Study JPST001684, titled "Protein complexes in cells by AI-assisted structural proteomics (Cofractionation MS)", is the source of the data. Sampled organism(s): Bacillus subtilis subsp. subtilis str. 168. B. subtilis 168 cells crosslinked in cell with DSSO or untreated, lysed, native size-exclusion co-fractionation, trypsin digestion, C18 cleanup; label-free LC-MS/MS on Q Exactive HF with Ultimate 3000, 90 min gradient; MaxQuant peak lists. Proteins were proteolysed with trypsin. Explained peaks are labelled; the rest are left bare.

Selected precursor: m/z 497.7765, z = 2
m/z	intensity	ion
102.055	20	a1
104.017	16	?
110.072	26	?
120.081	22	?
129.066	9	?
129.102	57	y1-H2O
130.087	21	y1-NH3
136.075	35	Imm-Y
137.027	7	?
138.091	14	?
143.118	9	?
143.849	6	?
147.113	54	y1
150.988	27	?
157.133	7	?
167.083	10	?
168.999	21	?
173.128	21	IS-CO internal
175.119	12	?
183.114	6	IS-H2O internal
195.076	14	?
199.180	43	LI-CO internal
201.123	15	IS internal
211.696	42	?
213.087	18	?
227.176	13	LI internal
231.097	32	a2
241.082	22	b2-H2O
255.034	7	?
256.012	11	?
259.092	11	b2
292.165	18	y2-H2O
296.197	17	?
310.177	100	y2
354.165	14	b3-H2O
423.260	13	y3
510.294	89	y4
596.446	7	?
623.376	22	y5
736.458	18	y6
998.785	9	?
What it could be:
#1 EELISIYK - 99%
Modifications: none; Molecular formula: C46H75N9O15; Calculated monoisotopic mass: 993.5383 Da; Matched intensity: 67%; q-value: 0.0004